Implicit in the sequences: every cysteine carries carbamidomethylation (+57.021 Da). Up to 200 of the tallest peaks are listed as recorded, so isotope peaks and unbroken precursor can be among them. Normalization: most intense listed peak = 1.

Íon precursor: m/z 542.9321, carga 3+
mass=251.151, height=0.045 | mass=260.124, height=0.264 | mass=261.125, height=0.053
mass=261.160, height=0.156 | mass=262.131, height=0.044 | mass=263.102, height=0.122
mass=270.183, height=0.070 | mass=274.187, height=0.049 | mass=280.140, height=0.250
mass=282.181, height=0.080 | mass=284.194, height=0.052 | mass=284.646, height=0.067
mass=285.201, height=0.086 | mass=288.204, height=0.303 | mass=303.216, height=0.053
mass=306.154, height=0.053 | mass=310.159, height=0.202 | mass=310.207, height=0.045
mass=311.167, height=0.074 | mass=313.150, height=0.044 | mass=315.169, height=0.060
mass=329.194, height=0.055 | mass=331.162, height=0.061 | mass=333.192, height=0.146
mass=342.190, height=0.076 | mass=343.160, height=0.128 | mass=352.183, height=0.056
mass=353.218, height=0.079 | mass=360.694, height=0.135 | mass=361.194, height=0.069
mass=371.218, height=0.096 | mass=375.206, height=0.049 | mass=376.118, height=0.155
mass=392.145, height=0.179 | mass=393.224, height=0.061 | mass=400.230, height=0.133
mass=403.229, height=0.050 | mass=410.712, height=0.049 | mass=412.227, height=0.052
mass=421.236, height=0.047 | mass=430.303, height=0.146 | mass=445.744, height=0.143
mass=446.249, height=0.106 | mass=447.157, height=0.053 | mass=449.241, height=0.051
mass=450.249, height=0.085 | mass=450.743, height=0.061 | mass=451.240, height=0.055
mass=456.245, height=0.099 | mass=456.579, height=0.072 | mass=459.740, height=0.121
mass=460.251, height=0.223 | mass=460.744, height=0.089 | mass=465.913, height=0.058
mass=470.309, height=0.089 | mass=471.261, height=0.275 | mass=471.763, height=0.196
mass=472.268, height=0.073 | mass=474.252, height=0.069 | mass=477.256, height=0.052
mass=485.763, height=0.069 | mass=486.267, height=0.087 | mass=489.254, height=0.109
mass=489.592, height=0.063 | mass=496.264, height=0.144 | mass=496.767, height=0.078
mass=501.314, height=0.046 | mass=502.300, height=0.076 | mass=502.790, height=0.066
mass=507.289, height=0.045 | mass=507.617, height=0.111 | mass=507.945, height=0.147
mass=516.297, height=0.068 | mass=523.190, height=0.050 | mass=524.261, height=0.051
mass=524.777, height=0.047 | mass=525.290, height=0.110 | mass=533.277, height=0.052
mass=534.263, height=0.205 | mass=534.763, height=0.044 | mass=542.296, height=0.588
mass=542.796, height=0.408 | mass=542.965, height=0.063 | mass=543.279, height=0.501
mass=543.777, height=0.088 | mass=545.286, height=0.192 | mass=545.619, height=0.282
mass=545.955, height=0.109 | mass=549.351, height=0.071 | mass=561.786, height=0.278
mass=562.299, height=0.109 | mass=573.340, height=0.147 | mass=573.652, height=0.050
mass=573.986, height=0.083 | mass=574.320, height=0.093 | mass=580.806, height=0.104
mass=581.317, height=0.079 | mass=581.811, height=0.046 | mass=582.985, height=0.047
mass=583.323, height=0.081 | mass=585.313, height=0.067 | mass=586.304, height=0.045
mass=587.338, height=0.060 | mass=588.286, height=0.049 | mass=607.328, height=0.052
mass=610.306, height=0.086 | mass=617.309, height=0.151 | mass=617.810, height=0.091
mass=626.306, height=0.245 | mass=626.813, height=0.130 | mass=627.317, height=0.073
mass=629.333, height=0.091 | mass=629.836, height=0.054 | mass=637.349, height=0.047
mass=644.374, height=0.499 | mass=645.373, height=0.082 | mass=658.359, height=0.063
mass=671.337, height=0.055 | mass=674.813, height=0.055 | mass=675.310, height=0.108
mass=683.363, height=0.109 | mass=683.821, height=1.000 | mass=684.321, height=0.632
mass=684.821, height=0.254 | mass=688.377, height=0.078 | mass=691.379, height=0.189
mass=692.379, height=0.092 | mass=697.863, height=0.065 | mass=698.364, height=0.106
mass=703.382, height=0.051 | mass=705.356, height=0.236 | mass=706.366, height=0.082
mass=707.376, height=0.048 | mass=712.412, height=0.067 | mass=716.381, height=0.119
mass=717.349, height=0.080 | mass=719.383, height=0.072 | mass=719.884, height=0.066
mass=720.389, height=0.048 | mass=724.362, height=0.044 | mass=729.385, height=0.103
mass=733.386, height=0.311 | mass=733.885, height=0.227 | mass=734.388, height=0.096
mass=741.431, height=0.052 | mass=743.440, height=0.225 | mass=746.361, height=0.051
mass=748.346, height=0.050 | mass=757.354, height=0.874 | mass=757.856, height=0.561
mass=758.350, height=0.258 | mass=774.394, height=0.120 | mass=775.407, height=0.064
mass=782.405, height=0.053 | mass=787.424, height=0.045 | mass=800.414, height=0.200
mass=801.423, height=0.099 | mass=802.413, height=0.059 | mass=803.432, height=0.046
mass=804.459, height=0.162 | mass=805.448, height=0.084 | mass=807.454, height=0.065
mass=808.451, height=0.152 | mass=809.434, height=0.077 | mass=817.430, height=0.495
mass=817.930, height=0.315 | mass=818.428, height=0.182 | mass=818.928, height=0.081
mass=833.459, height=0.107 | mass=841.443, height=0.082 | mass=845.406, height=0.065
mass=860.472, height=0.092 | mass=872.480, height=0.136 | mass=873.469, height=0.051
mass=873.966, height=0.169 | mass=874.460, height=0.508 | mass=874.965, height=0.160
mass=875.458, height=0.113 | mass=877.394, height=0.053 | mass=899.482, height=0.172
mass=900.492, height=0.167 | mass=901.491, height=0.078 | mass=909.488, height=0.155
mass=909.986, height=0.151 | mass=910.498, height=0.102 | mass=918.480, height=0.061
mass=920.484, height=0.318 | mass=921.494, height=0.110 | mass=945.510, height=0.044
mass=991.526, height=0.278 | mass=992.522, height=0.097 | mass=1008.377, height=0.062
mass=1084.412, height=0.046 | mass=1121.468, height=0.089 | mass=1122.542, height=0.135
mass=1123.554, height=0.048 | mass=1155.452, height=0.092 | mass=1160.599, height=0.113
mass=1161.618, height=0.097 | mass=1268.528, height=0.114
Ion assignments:
* 430.303 = y4
* 705.356 = y6 +CD
* 833.459 = y7 +K
* 920.484 = y8 +S
* 991.526 = y9 +A
* 496.264 = y9 2+
* 561.786 = y10 2+ +M
* 626.306 = y11 2+ +E
* 683.821 = y12 2+ +D
* 757.354 = y13 2+ +F
* 261.160 = b2 +LF
* 1268.528 = b11
* 617.309 = y11-H2O 2+
* 674.813 = y12-H2O 2+
* 675.310 = y12-NH3 2+
* 748.346 = y13-H2O 2+
* 284.194 = ALV internal
* 376.118 = DEM internal
* 392.145 = FDE internal
* 447.157 = DEMA internal
* 496.767 = y9 2+ isotope
* 617.810 = y11-H2O 2+ isotope
* 626.813 = y11 2+ isotope
* 627.317 = y11 2+ 2nd isotope
* 684.321 = y12 2+ isotope
* 684.821 = y12 2+ 2nd isotope
* 757.856 = y13 2+ isotope
* 921.494 = y8 isotope
* 992.522 = y9 isotope
Proposed peptides:
#1 LFDEMASKCDALVK 0.99
Mods: only the fixed ones
Calculated monoisotopic mass: 1625.7793 Da
Mass error: -3.0 ppm
Explained intensity: 26%
Bond coverage: 10 of 13
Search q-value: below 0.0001
Organism: Myxococcus xanthus
Probable second peptide in the scan: RKDGQYGLIEPHAPAIAATGT/4 at m/z 542.29, with b2 285.201, b3 400.230, b5 585.313, b8 918.480, b10 1160.599

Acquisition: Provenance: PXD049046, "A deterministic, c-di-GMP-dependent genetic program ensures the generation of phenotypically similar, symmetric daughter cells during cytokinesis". Source organism: Myxococcus xanthus. Proteolytic enzyme: trypsin. Note that the data were acquired on Orbitrap Exploris 480 with HCD fragmentation.